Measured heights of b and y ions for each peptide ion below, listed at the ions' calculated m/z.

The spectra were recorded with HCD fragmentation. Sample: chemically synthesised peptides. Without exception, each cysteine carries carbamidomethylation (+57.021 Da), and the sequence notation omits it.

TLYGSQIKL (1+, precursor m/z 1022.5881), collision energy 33
215.139 [1000] = b2
260.197 [952] = y2
373.281 [325] = y3
378.202 [410] = b3
435.224 [434] = b4
501.340 [157] = y4
522.256 [265] = b5
588.372 [217] = y5
645.393 [385] = y6
650.314 [747] = b6
763.398 [458] = b7
808.456 [603] = y7
891.493 [84] = b8
921.540 [84] = y8

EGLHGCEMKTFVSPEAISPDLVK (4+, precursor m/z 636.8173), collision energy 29
147.113 [140] = y1
187.071 [30] = b2
246.181 [40] = y2
286.176 [80] = y5^2
329.692 [70] = y6^2
359.265 [90] = y3
386.234 [30] = y7^2
437.214 [70] = b4
474.292 [50] = y4
494.236 [30] = b5
525.243 [30] = b14^3
534.800 [200] = y10^2
571.345 [560] = y5
572.250 [30] = b10^2
645.784 [40] = b11^2
658.377 [1000] = y6
695.318 [90] = b12^2
738.834 [360] = b13^2
771.461 [380] = y7
783.309 [60] = b7
842.498 [370] = y8
851.882 [320] = b15^2
887.400 [300] = b16^2
914.349 [90] = b8
943.942 [20] = b17^2
971.541 [100] = y9
987.458 [20] = b18^2
1042.444 [30] = b9
1068.594 [40] = y10
1389.629 [30] = b12

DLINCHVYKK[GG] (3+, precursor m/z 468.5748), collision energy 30
229.118 [260] = b2
261.156 [220] = y1
342.202 [10] = b3
389.251 [130] = y2
394.724 [120] = y5^2
474.740 [270] = y6^2
531.761 [670] = y7^2
552.314 [220] = y3
588.303 [1000] = y8^2
644.845 [20] = y9^2
651.382 [150] = y4
788.441 [130] = y5
948.472 [70] = y6
1062.515 [20] = y7